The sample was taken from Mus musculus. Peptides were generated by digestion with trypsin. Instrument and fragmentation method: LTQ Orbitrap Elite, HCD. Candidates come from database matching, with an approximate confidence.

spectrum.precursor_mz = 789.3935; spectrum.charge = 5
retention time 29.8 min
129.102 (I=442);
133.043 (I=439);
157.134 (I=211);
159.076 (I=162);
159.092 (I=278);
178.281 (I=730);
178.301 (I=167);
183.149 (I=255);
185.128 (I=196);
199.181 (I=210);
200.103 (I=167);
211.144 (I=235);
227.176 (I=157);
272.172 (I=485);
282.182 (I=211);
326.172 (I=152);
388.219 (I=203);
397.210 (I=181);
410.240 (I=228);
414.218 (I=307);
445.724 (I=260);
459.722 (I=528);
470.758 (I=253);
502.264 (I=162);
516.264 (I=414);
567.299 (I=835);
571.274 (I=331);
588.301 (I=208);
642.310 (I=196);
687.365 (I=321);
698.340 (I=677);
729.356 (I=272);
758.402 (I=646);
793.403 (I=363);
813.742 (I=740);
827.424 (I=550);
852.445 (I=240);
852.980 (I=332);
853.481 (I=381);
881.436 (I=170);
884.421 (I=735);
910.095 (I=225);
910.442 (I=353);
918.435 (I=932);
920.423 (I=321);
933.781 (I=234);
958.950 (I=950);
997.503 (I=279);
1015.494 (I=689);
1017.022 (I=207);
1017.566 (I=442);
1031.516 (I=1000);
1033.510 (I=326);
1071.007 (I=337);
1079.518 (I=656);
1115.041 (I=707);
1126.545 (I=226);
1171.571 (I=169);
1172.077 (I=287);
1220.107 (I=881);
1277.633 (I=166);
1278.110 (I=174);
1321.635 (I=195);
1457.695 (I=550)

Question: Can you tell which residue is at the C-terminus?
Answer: Arginine, i.e. R.

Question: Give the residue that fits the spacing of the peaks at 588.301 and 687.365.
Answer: A difference of 99.064 is observed; it matches valine (V), residue mass 99.068.

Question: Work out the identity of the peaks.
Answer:
1031.516 → b10
958.950 → y16^2+
918.435 → b9
1220.107 → y21^2+
567.299 → y5
813.742 → y21^3+
884.421 → y7
1115.041 → y19^2+
1015.494 → y17^2+
698.340 → y6
1079.518 → y18^2+
758.402 → b8
1457.695 → y12
459.722 → b9^2+
272.172 → y2
129.102 → a2
133.043 → imm. C(cam)
516.264 → b10^2+
793.403 → y13^2+
1071.007 → y18-17^2+
571.274 → b6-17
687.365 → b7
1172.077 → y20^2+ 13C
997.503 → y8
159.092 → imm. W
729.356 → y12^2+
183.149 → int(PL-28)
211.144 → int(PL)
933.781 → y25^3+
410.240 → int(PLAQ)
1126.545 → y9
910.095 → y24^3+
157.134 → int(LA-28)
282.182 → int(PLA)
199.181 → int(LL-28)
588.301 → b6
185.128 → int(LA)
397.210 → int(DPLA)
1171.571 → y20^2+
200.103 → int(AQ)
1277.633 → y22^2+
159.076 → int(AS)
227.176 → int(LL)
326.172 → int(DPL)

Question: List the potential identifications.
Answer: VGSKSEVAC(cam)LLASSDPLAQISEDKPYAELWMGTHPR (confident, 99%)

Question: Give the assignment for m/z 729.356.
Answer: m/z 729.356 is identified as y12^2+, representing the last 12 residues (PYAELWMGTHPR), charge 2+.